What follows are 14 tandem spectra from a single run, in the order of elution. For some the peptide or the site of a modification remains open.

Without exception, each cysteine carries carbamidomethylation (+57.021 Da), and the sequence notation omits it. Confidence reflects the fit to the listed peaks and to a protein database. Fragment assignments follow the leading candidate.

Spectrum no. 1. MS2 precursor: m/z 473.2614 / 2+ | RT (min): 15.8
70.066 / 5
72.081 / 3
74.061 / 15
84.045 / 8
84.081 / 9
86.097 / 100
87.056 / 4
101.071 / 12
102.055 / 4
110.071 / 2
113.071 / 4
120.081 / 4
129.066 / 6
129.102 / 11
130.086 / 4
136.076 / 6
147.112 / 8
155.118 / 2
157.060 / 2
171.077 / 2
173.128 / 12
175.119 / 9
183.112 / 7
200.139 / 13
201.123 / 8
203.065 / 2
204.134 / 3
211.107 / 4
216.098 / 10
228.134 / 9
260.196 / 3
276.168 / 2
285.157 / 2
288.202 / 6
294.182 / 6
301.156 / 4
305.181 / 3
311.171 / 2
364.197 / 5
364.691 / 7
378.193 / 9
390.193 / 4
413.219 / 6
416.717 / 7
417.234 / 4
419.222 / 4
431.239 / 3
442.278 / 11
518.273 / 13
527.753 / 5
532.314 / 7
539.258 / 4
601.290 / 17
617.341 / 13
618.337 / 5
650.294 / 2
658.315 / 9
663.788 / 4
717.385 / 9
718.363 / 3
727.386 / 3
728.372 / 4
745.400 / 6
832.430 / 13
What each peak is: imm(T) 74.061 | imm(Q-NH3) 84.045 | imm(K-NH3) 84.081 | imm(L/I) 86.097 | imm(N) 87.056 | imm(Q) 101.071 | y1-H2O 129.102 | y1-NH3 130.086 | y1 147.112 | a2 200.139 | y2 204.134 | b2-NH3 211.107 | b2 228.134 | b3 285.157 | y3 305.181 | b4 413.219 | y4 419.222 | y5 532.314 | y7 717.385
Hits: {"LNGQLNTGK with an M+1 precursor": "highly likely"}

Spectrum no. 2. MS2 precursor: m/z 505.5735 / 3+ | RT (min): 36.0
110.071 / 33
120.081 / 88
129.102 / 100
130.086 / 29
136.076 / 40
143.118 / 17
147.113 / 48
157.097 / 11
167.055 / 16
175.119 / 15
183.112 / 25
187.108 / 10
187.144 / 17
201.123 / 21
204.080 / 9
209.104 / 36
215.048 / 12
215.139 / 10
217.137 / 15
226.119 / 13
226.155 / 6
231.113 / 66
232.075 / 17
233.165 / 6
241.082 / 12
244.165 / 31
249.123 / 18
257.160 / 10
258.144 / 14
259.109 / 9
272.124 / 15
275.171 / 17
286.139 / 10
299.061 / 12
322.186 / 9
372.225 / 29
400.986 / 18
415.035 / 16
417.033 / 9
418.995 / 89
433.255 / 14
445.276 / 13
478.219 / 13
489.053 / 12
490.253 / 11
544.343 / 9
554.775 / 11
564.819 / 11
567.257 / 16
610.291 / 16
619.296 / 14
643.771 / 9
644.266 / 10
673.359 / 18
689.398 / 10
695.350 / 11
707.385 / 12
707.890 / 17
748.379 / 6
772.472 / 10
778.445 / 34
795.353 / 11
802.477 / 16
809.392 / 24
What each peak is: imm(F) 120.081 | y1-H2O 129.102 | y1-NH3 130.086 | imm(Y) 136.076 | y1 147.113 | y2-H2O 226.155 | y2 244.165 | a2 249.123 | b2-H2O 259.109 | y8^2 490.253 | y9^2 554.775 | y4 567.257 | y10-H2O^2 610.291 | y10^2 619.296 | y5 695.350 | y6 809.392
Hits: {"EFEEAVNKYCPK with an M+1 precursor": "almost certain"}

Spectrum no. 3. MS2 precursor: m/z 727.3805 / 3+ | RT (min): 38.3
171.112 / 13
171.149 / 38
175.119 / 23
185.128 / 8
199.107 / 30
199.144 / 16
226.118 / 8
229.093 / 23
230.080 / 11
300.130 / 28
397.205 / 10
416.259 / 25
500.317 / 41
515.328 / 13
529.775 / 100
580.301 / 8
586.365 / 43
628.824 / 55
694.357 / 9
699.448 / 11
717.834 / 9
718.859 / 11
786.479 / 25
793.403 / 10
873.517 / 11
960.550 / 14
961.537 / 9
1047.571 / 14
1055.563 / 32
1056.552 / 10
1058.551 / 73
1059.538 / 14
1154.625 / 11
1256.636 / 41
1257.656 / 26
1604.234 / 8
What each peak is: y1 175.119 | y4 416.259 | y5 515.328 | y6 586.365 | y7 699.448 | y8 786.479 | y9 873.517 | y10 960.550 | y11 1047.571
Hits: {"TKENEDKSSISSSSLAVGLAR with an M+1 precursor": "highly likely"}

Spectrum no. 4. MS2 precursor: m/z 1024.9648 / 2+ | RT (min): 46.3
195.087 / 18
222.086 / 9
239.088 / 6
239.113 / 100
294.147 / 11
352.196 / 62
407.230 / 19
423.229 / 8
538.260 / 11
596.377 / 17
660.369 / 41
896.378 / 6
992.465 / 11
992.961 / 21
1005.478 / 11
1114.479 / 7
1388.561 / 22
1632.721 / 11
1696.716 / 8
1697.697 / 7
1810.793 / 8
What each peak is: b2 239.113 | y2 294.147 | b3 352.196 | y3 407.230 | b4 423.229 | b5 538.260 | y6-CH4SO 596.377 | y6 660.369 | b8 896.378 | p-CH4SO^2 992.465 | p-CH4SO^2 M+1 992.961 | y9 1005.478 | b10 1114.479 | b12 1388.561 | y15-CH4SO 1632.721 | y15 1696.716
Hits: {"THIADQDDFANCPGVLM(ox)K with an M+1 precursor": "almost certain"}

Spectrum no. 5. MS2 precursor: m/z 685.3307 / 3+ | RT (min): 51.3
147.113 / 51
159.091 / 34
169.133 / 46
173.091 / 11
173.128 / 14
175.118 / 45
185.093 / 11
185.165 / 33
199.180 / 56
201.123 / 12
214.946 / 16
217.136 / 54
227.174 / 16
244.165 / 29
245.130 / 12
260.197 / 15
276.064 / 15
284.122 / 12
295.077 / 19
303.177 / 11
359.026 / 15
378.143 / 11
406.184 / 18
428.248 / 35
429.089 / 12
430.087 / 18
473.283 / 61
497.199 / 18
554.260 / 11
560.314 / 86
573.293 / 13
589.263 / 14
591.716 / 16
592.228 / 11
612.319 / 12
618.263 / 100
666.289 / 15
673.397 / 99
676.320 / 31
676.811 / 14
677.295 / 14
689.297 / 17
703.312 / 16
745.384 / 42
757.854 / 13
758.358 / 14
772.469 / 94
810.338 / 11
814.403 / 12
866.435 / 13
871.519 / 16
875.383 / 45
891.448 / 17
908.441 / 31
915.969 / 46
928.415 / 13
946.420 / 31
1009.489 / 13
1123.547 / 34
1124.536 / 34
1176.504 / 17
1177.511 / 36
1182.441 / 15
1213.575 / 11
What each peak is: y1 175.118 | y3 303.177 | y5 473.283 | y6 560.314 | b11^2 591.716 | y7 673.397 | y8 772.469 | b11 1182.441
Hits: {"M(ox)KSDCGTAEDAVVISGIAGR with an M+1 precursor": "highly likely"}

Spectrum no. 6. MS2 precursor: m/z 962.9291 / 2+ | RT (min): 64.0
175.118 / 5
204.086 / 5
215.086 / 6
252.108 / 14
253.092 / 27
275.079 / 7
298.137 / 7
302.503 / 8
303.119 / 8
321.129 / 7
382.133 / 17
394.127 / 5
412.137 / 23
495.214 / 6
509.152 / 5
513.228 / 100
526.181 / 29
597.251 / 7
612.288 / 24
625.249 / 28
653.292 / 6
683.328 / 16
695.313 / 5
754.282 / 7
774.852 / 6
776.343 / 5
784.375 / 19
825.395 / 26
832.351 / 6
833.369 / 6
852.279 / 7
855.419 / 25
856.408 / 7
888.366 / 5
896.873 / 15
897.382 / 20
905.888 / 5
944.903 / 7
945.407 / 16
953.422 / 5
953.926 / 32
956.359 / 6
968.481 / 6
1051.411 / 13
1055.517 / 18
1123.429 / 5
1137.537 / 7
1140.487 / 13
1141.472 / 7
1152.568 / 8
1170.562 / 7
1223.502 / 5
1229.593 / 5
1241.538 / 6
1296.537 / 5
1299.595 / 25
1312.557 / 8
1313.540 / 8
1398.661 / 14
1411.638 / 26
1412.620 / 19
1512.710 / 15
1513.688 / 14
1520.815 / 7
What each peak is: HN internal 252.108 | HD internal 253.092 | b2 275.079 | HDE internal 382.133 | b3-H2O 394.127 | b3 412.137 | y4-H2O 495.214 | b4-NH3 509.152 | y4 513.228 | b4 526.181 | a5 597.251 | y5 612.288 | b5 625.249 | y6 683.328 | b6 754.282 | b14^2 774.852 | y7 784.375 | y15^2 825.395 | b15^2 832.351 | b7-NH3 852.279 | y8 855.419 | b16-NH3^2 888.366 | b16^2 896.873 | b16^2 M+1 897.382 | p-H2O^2 953.422 | p-NH3^2 953.926 | b8 956.359 | b9-H2O 1051.411 | y10 1055.517 | b10-NH3 1123.429 | b10 1140.487 | y11-H2O 1152.568 | y11 1170.562 | b11-H2O 1223.502 | b11 1241.538 | y12 1299.595 | b12 1312.557 | y13 1398.661 | b13 1411.638 | y14 1512.710
Hits: {"NCHNVEDSIATAVHDEI with an M+1 precursor": "almost certain"}

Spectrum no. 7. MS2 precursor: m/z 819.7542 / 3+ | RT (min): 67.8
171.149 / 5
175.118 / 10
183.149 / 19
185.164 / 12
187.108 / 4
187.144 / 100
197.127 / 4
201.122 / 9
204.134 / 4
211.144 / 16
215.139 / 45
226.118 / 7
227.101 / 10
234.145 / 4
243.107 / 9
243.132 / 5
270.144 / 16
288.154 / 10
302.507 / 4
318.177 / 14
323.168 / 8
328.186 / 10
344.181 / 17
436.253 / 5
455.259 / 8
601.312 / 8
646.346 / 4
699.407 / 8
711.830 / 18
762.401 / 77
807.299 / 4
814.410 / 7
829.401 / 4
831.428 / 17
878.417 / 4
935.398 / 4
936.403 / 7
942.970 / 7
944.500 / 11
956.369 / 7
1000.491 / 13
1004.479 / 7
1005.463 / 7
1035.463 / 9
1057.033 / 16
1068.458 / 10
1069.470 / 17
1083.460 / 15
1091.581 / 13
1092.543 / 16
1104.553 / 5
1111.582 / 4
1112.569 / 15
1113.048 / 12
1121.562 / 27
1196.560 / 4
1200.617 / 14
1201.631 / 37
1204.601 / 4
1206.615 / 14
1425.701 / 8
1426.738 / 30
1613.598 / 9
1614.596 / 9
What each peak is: y2-NH3 187.108 | a2 187.144 | b2-H2O 197.127 | y2 204.134 | b2 215.139 | IE internal 243.132 | y3 318.177 | b3 344.181 | b8-H2O^2 455.259 | y6 646.346 | y8-NH3 814.410 | y8 831.428 | y17^2 942.970 | y9 944.500 | y18^2 1000.491 | b18-H2O^2 1004.479 | y19^2 1057.033 | y10 1091.581 | y20-NH3^2 1113.048 | y20^2 1121.562 | y11 1206.615
Hits: {"TIEIDLNKADHDFLNANTINGK with an M+1 precursor": "almost certain"}

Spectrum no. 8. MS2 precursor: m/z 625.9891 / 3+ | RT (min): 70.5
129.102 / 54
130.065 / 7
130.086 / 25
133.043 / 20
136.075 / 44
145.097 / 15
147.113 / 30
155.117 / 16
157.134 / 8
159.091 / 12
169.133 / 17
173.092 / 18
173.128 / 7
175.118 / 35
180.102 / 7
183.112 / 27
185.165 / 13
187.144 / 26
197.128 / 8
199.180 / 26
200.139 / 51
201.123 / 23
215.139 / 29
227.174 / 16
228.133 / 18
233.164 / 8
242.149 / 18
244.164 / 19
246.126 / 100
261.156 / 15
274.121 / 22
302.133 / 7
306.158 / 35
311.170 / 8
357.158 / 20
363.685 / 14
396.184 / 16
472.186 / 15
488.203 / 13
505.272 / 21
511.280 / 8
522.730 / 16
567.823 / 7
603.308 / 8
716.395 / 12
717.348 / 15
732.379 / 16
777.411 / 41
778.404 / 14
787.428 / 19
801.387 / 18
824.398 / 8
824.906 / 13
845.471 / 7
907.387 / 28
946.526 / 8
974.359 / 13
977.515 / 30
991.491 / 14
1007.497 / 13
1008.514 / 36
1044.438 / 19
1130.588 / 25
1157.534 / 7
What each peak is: imm(Y) 136.075 | y1 175.118 | a2 200.139 | b2 228.133 | y2 306.158 | b3-H2O 311.170 | y9^2 522.730 | y12^2 717.348 | y14^2 824.398 | y14^2 M+1 824.906 | y8 907.387 | y9 1044.438 | y10 1157.534
Hits: {"NLTILYLHGNDISDMR with an M+1 precursor": "highly likely"}

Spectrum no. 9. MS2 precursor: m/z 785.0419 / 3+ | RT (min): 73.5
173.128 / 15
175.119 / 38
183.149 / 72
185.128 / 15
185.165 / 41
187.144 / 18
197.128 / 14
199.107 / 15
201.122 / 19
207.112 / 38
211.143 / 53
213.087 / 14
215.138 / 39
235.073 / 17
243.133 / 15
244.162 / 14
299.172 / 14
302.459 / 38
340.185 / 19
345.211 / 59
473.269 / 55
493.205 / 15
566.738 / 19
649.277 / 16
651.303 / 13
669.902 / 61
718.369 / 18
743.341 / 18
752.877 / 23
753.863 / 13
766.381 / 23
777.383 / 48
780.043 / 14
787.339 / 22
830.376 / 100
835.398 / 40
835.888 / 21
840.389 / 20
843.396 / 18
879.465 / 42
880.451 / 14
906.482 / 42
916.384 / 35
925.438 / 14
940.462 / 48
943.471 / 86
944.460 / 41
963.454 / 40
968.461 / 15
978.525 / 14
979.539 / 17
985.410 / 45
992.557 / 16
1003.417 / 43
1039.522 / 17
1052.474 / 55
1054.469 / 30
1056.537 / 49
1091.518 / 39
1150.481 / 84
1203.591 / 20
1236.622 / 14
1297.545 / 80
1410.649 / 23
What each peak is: y3 345.211 | b9-H2O^2 493.205 | b10-H2O^2 566.738 | b11^2 649.277 | y6 743.341 | y7-CH4SO 766.381 | b7 787.339 | y7 830.376 | y8-CH4SO 879.465 | b8 916.384 | y8-H2O 925.438 | y8 943.471 | b9-H2O 985.410 | b9 1003.417 | y9-NH3 1039.522 | y9 1056.537 | b10 1150.481 | y10 1203.591 | b11 1297.545 | b12 1410.649
Hits: {"KGDEDEIESFFLLSM(ox)NHPTK": "highly likely"}

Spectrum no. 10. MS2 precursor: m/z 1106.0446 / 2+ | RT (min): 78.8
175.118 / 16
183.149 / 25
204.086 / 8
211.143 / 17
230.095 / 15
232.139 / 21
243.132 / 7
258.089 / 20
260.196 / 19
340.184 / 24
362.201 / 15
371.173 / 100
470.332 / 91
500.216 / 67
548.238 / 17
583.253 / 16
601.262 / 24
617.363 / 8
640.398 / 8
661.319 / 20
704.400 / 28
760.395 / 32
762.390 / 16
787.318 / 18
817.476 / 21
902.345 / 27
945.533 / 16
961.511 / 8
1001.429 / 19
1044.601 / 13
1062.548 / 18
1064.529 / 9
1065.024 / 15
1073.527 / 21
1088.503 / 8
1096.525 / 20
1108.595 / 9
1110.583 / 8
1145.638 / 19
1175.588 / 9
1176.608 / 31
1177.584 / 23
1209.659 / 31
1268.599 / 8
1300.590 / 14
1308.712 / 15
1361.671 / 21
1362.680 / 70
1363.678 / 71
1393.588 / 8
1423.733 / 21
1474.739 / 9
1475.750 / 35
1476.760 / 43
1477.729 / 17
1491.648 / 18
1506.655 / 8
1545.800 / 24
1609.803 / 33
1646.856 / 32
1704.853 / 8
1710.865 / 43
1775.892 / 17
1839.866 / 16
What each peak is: PL-CO internal 183.149 | PL internal 211.143 | a2 230.095 | LE internal 243.132 | b2 258.089 | y2 260.196 | PLE internal 340.184 | b3 371.173 | y4 470.332 | b4 500.216 | b5-H2O 583.253 | b5 601.262 | y5 617.363 | y6-CH4SO 640.398 | y6 704.400 | b7 787.318 | y7 817.476 | b8 902.345 | y8 945.533 | b9 1001.429 | y9-CH4SO 1044.601 | p-CH4SO^2 1073.527 | p-H2O^2 1096.525 | y9 1108.595 | y10 1209.659 | y11 1308.712 | b12 1393.588 | y12 1423.733 | b13 1506.655 | y14-CH4SO 1545.800 | y14 1609.803 | y15-CH4SO 1646.856 | y15 1710.865 | y16-CH4SO 1775.892 | y16 1839.866
Hits: {"CPLETGEDVTYQLSM(ox)PILK with an M+1 precursor": "almost certain"}

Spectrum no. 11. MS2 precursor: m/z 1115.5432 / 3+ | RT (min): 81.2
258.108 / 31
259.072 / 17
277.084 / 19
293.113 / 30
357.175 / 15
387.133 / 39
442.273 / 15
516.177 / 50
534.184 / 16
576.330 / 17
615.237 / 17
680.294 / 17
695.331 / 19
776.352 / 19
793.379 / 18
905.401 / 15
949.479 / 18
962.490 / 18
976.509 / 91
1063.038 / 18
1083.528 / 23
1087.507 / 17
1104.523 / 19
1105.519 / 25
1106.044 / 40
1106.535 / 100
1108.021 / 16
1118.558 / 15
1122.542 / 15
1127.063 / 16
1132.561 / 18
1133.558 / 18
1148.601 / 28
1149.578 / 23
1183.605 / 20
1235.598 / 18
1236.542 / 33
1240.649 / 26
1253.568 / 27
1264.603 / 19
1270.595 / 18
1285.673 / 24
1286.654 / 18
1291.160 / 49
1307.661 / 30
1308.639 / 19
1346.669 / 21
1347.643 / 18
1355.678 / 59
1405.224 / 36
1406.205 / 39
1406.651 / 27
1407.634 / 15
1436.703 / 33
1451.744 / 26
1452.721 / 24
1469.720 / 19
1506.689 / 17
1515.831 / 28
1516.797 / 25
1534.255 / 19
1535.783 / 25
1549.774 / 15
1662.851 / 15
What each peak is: b2-H2O 259.072 | b2 277.084 | QEV internal 357.175 | b3-H2O 387.133 | y4 442.273 | b4-H2O 516.177 | b4 534.184 | b5-H2O 615.237 | y9 962.490 | y19^2 1063.038 | y20-NH3^2 1118.558 | y20^2 1127.063 | y11 1148.601 | y21^2 1183.605 | y22^2 1240.649 | y12 1285.673 | y23^2 1291.160 | y24-H2O^2 1346.669 | y24^2 1355.678 | y25^2 1405.224 | y26^2 1469.720 | y14 1535.783
Hits: {"EM(ox)QEVETNLQEVVFDHLHSVAYQGTPLGR with an M+2 precursor": "almost certain"}

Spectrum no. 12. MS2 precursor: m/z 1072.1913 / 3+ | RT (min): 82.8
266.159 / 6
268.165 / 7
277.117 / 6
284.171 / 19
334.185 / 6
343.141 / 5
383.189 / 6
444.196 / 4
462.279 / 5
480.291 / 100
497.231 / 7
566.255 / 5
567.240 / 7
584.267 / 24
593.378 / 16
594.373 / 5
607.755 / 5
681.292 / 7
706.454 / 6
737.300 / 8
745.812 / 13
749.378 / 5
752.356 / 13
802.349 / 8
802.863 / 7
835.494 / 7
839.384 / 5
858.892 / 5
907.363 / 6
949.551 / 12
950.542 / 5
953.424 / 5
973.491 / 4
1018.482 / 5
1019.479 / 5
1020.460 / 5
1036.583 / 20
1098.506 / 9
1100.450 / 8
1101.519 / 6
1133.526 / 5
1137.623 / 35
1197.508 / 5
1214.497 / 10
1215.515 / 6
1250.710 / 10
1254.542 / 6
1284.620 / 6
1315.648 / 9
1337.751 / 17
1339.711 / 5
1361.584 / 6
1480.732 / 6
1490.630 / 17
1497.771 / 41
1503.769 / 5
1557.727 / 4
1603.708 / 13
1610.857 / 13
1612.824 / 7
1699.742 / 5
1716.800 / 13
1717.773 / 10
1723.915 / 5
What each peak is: y2-H2O 266.159 | b3 268.165 | FE internal 277.117 | y2 284.171 | PVH internal 334.185 | b4 383.189 | y4-H2O 462.279 | y4 480.291 | b5 497.231 | b6-H2O 566.255 | b6-NH3 567.240 | b6 584.267 | y5 593.378 | y6 706.454 | y13^2 749.378 | b8 752.356 | y7 835.494 | b9 839.384 | y8 949.551 | b10 953.424 | y9 1036.583 | b11 1100.450 | y10 1137.623 | b13-NH3 1197.508 | b13 1214.497 | y11 1250.710 | y24^2 1315.648 | y12 1337.751 | b14 1361.584 | y13-NH3 1480.732 | b15 1490.630 | y13 1497.771 | b16 1603.708 | y14 1610.857 | b17-NH3 1699.742 | b17 1716.800 | y15 1723.915
Hits: {"APVDNSPASNM(ox)GGFELICSLTSNEIIPVHK with an M+1 precursor": "more likely than not", "PAVDNSPASNM(ox)GGFELICSLTSNEIIPVHK with an M+1 precursor": "less likely"}
The peaks leave doubt about the order of one residue pair.

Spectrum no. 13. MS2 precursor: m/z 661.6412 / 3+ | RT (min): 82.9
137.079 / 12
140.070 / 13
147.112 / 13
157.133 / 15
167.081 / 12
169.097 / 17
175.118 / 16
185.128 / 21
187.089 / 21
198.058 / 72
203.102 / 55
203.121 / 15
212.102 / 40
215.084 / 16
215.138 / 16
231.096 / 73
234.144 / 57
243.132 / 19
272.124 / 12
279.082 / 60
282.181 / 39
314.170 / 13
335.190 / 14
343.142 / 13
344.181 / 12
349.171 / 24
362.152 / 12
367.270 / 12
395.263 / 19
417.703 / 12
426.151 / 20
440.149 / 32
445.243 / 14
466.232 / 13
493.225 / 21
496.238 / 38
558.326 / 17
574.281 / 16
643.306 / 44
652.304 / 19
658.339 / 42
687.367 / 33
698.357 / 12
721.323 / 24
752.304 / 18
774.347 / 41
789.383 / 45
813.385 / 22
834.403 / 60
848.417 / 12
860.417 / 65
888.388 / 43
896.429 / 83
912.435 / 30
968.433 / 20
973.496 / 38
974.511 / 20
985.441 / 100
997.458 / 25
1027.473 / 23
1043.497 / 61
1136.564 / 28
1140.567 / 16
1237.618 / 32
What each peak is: y1 147.112 | y2 234.144 | b3 282.181 | PNM internal 343.142 | y3 349.171 | a4 367.270 | b4 395.263 | YEM(ox) internal 440.149 | PAIY internal 445.243 | y8^2 493.225 | y4 496.238 | b5 558.326 | PAIYE internal 574.281 | y5 643.306 | b6 687.367 | PAIYEM(ox) internal 721.323 | PNMFFD internal 752.304 | y6 774.347 | b7 834.403 | y7 888.388 | y8 985.441 | b8 997.458
Hits: {"LPAIYEM(ox)YPNMFFDSK with an M+1 precursor": "almost certain"}

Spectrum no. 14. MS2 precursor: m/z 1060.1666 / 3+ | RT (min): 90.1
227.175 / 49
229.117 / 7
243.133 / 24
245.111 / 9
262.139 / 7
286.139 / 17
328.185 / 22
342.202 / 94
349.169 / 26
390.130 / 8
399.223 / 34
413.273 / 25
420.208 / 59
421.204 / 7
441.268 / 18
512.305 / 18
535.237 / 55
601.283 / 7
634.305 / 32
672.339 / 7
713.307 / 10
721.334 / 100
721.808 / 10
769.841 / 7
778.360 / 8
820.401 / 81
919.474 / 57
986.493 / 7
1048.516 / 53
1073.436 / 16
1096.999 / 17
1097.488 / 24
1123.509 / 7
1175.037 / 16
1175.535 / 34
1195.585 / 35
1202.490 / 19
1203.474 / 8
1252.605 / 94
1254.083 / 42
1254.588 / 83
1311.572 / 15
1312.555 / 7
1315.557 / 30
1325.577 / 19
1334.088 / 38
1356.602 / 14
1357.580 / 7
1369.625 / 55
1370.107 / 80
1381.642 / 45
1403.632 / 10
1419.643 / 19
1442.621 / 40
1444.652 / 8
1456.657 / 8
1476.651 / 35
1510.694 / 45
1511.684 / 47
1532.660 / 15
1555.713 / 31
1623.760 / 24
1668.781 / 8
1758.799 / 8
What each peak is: b2 227.175 | LD internal 229.117 | LE internal 243.133 | y2-NH3 245.111 | y2 262.139 | DVA internal 286.139 | LDV internal 328.185 | b3 342.202 | y3 349.169 | LDVA internal 399.223 | a4 413.273 | y4 420.208 | b4 441.268 | b5 512.305 | y5 535.237 | y6 634.305 | b6 672.339 | y7 721.334 | y8 820.401 | y9 919.474 | b10 986.493 | y10 1048.516 | y20^2 1096.999 | b11 1123.509 | y22^2 1175.037 | y22^2 M+1 1175.535 | y11 1195.585 | y12 1252.605 | y24^2 1254.083 | y24^2 M+1 1254.588 | b13 1311.572 | y25-NH3^2 1325.577 | y25^2 1334.088 | y26^2 1369.625 | y13 1381.642 | b14 1442.621 | y28^2 1476.651 | y14 1510.694 | b15 1555.713 | y15 1623.760 | b16 1668.781
Hits: {"ILDVACGTGVDSTMLLEEGFEVVSVDASDK with a sodium ion in place of a proton (+21.982 Da); the site is not settled": "highly likely"}

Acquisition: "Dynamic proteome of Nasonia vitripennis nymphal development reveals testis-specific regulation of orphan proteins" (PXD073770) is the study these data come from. Source organism: Nasonia vitripennis. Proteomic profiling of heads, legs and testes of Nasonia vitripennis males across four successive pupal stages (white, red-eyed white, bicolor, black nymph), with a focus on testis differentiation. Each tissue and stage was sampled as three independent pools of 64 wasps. Protease used: trypsin. The instrument in this experiment was Q Exactive HF.